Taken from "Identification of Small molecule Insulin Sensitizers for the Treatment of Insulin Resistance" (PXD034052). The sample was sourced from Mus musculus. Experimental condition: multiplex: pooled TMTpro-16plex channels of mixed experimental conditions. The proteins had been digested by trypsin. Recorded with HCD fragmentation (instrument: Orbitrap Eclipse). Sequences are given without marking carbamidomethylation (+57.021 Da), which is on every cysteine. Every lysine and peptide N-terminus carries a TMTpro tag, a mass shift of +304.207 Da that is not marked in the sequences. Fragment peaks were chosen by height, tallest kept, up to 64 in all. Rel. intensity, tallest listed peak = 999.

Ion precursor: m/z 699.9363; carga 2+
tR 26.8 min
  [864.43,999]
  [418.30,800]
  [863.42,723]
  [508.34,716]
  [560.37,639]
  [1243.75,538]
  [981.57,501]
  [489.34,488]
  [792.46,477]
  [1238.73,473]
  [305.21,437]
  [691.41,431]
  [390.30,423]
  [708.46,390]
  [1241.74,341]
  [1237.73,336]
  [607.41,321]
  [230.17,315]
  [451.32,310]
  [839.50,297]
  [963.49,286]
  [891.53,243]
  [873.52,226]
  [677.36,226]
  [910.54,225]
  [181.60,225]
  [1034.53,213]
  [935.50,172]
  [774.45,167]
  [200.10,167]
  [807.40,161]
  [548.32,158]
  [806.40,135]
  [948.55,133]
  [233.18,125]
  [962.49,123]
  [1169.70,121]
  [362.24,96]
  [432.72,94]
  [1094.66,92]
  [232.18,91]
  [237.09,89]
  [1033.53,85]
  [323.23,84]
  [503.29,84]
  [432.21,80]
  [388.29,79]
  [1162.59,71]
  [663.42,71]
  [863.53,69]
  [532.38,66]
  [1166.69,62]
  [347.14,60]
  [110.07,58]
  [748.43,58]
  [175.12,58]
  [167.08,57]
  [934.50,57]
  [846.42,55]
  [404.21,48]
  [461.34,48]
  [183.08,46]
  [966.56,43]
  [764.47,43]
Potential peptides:
1. IAAMTVGK: 0.99
Calculated mass: 1397.8562 Da
Matched intensity: 50%
Cleavages seen: 7 of 7
Protein: AP-2 complex subunit beta (Ap2b1, Q9DBG3)
Residues: 38-45
Protein's organism: Mus musculus
Peptide ends: one end was not made by the enzyme
Identified fragments: y1+ at 451.32 | y2+ at 508.34 | y3+ at 607.41 | y4+ at 708.46 | y5+ at 839.50 | y6+ at 910.54 | y7+ at 981.57 | b1+ at 418.30 | b2+ at 489.34 | b3+ at 560.37 | b4+ at 691.41 | b5+ at 792.46 | b6+ at 891.53 | b7+ at 948.55 | b5-H2O+ at 774.45 | b6-H2O+ at 873.52 | a1+ at 390.30 | a2+ at 461.34 | a3+ at 532.38 | a4+ at 663.42 | a5+ at 764.47 | a6+ at 863.53 | whole tag at 305.21